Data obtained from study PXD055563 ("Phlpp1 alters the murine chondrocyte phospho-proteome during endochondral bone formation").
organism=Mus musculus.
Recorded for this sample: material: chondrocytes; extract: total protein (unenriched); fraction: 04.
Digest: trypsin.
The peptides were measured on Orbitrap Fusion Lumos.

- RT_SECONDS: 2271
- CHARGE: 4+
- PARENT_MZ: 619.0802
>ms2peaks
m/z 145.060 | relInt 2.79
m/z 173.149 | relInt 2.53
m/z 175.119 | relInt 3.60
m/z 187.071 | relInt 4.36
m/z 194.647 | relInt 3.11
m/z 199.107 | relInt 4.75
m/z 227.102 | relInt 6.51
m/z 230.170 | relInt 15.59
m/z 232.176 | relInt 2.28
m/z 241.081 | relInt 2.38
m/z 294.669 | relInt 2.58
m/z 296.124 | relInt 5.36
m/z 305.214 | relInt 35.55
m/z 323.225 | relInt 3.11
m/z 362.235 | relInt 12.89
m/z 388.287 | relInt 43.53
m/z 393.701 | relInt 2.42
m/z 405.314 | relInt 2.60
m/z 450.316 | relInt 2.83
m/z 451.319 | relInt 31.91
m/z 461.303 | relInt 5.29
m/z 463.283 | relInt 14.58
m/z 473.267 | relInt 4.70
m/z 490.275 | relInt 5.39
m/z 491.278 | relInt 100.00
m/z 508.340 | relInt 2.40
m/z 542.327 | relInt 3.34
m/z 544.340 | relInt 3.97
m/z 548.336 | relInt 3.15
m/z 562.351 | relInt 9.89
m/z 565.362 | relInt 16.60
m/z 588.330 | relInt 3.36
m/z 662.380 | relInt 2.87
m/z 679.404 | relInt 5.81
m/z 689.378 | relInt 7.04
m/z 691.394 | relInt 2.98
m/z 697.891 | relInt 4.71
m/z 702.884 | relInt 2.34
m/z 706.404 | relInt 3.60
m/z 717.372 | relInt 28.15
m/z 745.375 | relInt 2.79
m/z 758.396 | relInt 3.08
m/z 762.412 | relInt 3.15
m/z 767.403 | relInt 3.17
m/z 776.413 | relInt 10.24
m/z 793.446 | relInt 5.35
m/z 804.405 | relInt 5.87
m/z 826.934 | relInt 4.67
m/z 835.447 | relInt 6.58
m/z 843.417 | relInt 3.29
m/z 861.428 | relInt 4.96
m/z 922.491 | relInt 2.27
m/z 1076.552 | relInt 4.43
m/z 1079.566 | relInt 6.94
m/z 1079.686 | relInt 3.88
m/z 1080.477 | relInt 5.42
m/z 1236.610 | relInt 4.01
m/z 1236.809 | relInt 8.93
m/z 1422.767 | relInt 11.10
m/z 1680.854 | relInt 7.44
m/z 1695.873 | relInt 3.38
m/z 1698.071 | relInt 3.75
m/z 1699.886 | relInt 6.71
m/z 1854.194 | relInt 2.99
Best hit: [+304.2071]-GEPESGEK[+304.2071]EENNNK[+304.2071]
Conf.: firm, 99%
Other candidates: none in contention
Calculated mass: 2472.2914 Da; Intensity explained: 68%; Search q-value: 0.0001; Order not shown by the fragments: E7-K8
Fragment ions:
m/z 145.060: internal SG
m/z 187.071: internal GE
m/z 199.107: internal EP-CO
m/z 227.102: internal EP
m/z 305.214: whole tag
m/z 362.235: b1
m/z 451.319: y1
m/z 463.283: a2
m/z 473.267: b2-H2O
m/z 491.278: b2
m/z 544.340: internal EK[+304.2071]-H2O
m/z 548.336: y2-NH3
m/z 562.351: internal EK[+304.2071]
m/z 565.362: y2
m/z 588.330: b3
m/z 662.380: y3-NH3
m/z 679.404: y3
m/z 689.378: a4
m/z 691.394: internal EK[+304.2071]E
m/z 702.884: b8-H2O 2+
m/z 706.404: internal SGEK[+304.2071]
m/z 717.372: b4
m/z 767.403: b9-H2O 2+
m/z 776.413: b9 2+
m/z 793.446: y4
m/z 804.405: b5
m/z 826.934: y9-NH3 2+
m/z 835.447: y9 2+
m/z 843.417: b6-H2O
m/z 861.428: b6
m/z 922.491: y5
m/z 1422.767: b8
m/z 1680.854: b10